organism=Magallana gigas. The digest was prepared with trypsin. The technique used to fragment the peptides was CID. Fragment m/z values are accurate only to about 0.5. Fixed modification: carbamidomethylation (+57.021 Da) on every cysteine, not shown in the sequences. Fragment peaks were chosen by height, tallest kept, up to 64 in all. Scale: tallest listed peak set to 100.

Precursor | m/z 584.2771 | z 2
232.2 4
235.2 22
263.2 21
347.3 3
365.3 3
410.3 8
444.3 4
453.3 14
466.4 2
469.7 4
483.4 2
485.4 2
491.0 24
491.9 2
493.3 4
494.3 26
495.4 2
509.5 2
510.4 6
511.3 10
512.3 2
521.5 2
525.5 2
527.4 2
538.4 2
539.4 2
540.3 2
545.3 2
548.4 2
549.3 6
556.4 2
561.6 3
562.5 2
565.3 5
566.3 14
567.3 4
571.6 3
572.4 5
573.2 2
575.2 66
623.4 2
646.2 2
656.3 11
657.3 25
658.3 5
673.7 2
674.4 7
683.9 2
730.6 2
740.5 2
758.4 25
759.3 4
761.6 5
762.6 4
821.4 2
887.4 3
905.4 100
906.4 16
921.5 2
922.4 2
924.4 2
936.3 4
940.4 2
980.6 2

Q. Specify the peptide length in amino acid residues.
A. It has 9 residues.

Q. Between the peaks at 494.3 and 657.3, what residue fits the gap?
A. Spacing 163.0 -> tyrosine (Y), residue mass 163.1.

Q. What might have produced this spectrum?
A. {"YVFTYFDGR": "99%"}

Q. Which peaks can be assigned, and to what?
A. 232.2 y2 | 347.3 y3 | 494.3 y4 | 657.3 y5 | 758.4 y6 | 905.4 y7 | 453.3 y7^2 | 263.2 b2 | 410.3 b3 | 511.3 b4 | 674.4 b5 | 821.4 b6 | 740.5 y6-H2O | 887.4 y7-H2O | 493.3 b4-H2O | 656.3 b5-H2O | 235.2 a2 | 575.2 precursor-H2O^2 | 495.4 y4 isotope | 512.3 b4 isotope | 658.3 y5 isotope | 759.3 y6 isotope | 906.4 y7 isotope

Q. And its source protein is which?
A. S-crystallin SL11 (CGI_10015808, K1R1N2), residues 4 to 12; the same sequence is also encoded elsewhere (other genes: 1).

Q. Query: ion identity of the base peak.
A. The identity of the m/z 905.4 peak is y7: the last 7 residues (FTYFDGR), charge 1+.

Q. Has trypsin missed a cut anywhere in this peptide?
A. No, none.

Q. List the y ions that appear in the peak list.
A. y2, y3, y4, y5, y6 and y7.